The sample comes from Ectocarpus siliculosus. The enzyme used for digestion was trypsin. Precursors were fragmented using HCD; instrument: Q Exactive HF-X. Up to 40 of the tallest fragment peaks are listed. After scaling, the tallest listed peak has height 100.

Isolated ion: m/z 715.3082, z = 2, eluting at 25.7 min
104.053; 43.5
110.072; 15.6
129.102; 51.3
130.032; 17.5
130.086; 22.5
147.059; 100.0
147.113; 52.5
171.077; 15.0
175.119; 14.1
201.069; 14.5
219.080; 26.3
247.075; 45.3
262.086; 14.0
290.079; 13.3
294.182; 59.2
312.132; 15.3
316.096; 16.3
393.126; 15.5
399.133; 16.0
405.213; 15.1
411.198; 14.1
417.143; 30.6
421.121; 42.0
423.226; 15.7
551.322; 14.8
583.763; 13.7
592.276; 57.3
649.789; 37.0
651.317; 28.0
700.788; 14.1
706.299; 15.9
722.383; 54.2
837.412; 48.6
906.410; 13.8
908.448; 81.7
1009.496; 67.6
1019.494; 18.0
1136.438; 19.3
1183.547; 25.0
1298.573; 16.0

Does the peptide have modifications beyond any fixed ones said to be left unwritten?
Affirmative: propionamide on C3.

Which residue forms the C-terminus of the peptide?
Lysine, written K.

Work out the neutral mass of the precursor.
1428.602 Da; that is (m/z − 1.00728) times 2.

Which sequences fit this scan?
MDC(+71.04)TADGNKEFK (confidence 90%)

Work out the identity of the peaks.
104.05 = imm(M), 129.10 = y(1)-H2O, 130.09 = y(1)-NH3, 147.11 = y(1), 219.08 = a(2), 247.08 = b(2), 262.09 = internal DC(+71.04)-CO, 290.08 = internal DC(+71.04), 294.18 = y(2), 393.13 = a(3), 405.21 = y(3)-H2O, 421.12 = b(3), 423.23 = y(3), 551.32 = y(4), 583.76 = y(10)-NH3++, 592.28 = y(10)++, 649.79 = y(11)++, 706.30 = parent-H2O++, 722.38 = y(6), 837.41 = y(7), 908.45 = y(8), 1009.50 = y(9), 1136.44 = b(10), 1183.55 = y(10), 1298.57 = y(11)